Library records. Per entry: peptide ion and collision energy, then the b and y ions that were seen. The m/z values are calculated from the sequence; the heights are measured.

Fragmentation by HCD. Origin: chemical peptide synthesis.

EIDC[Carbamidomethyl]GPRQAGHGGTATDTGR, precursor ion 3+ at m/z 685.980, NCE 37
175.119 18 y1
232.140 3 y2
243.134 4 b2
333.188 97 y3
448.215 7 y4
486.728 11 y10++
515.239 3 y11++
549.263 15 y5
611.275 7 b11++
620.300 21 y6
639.786 8 b12++
668.297 5 b13++
692.837 3 y14++
721.348 13 y7
741.364 7 y15++
769.875 17 y16++
778.369 32 y8
828.367 9 b7
835.390 100 y9
849.890 39 y17++
907.403 41 y18++
956.425 3 b8
963.945 4 y19++
972.449 9 y10
1027.463 8 b9
1029.471 10 y11
1084.484 40 b10
1100.508 5 y12
1221.543 4 b11

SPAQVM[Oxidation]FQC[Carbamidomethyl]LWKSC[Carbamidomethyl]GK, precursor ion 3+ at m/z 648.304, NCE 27
147.113 24 y1
185.092 44 b2
204.134 10 y2
256.129 35 b3
364.165 8 y3
383.189 6 y6++
384.188 32 b4
439.731 3 y7++
451.197 29 y4
483.256 17 b5
519.747 12 y8++
579.292 26 y5
583.776 5 y9++
630.292 18 b6
657.310 26 y10++
730.828 71 y11++
765.371 31 y6
777.360 9 b7
780.362 100 y12++
844.391 61 y13++
878.455 11 y7
879.910 82 y14++
928.436 4 y15++
1038.486 22 y8
1065.449 5 b9
1166.545 8 y9
1313.613 5 y10

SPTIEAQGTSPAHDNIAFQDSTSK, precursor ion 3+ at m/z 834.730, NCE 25
185.092 17 b2
234.145 11 y2
286.140 22 b3
399.224 13 b4
422.225 16 y4
528.266 32 b5
599.304 18 b6
727.362 13 b7
765.863 26 y14++
810.387 39 b16++
812.378 20 y7
859.903 24 y16++
883.416 25 y8
888.413 70 y17++
919.439 21 b18++
952.443 21 y18++
972.463 43 b10
987.961 81 y19++
1052.483 100 y20++
1109.025 33 y21++
1159.548 31 y22++

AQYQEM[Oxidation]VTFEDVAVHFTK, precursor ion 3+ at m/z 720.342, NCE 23
147.113 2 y1
200.103 49 b2
248.160 3 y2
363.166 8 b3
395.229 2 y3
401.235 2 y7++
532.288 9 y4
596.803 4 y10++
631.356 6 y5
647.327 2 y11++
702.393 14 y6
770.379 3 y13++
801.462 3 y7
834.901 26 y14++
898.930 20 y15++
916.489 7 y8
980.461 100 y16++
1045.531 6 y9
1293.647 3 y11

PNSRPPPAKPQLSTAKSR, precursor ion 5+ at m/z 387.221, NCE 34
175.119 29 y1
195.627 3 y3++
212.103 12 b2
228.122 21 b4++
231.145 7 y4++
262.151 100 y2
276.648 31 b5++
281.669 7 y5++
299.135 6 b3
325.174 27 b6++
329.858 29 y9+++
372.556 3 y10+++
373.701 7 b7++
381.727 8 y7++
390.246 72 y3
409.219 14 b8++
428.579 9 b12+++
428.586 9 y12+++
445.756 10 y8++
455.236 30 b4
460.937 11 y13+++
461.283 54 y4
473.267 7 b9++
493.288 3 y14+++
494.283 72 y9++
521.793 2 b10++
552.289 4 b5
558.330 12 y10++
562.331 31 y5
574.332 6 y16+++
585.823 2 b11++
593.849 6 y11++
642.365 12 b12++
642.375 12 y12++
649.363 61 y6
690.902 8 y13++
739.428 3 y14++
762.447 48 y7
817.432 10 b8
890.505 16 y8
945.526 3 b9
987.558 22 y9

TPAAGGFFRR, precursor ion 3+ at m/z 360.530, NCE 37
166.114 1 y2++
175.119 80 y1
199.108 10 b2
239.648 2 y3++
270.145 2 b3
313.182 4 y4++
331.220 3 y2
341.693 9 y5++
370.204 34 y6++
405.722 78 y7++
441.241 100 y8++
453.235 1 b9++
478.288 4 y3
489.767 5 y9++
625.357 2 y4
682.378 3 y5
739.400 12 y6
810.437 5 y7
881.474 3 y8

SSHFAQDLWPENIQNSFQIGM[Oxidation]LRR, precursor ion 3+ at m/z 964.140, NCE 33
175.119 19 y1
312.130 100 b3
459.199 36 b4
530.236 26 b5
658.294 12 b6
773.321 18 b7
796.920 8 y13++
886.405 12 b8
909.968 34 y15++
1003.007 22 y16++
1059.549 24 y17++
1072.485 9 b9
1117.063 18 y18++
1181.092 13 y19++
1216.611 47 y20++
1290.145 20 y21++
1358.651 8 b23++
1358.674 8 y22++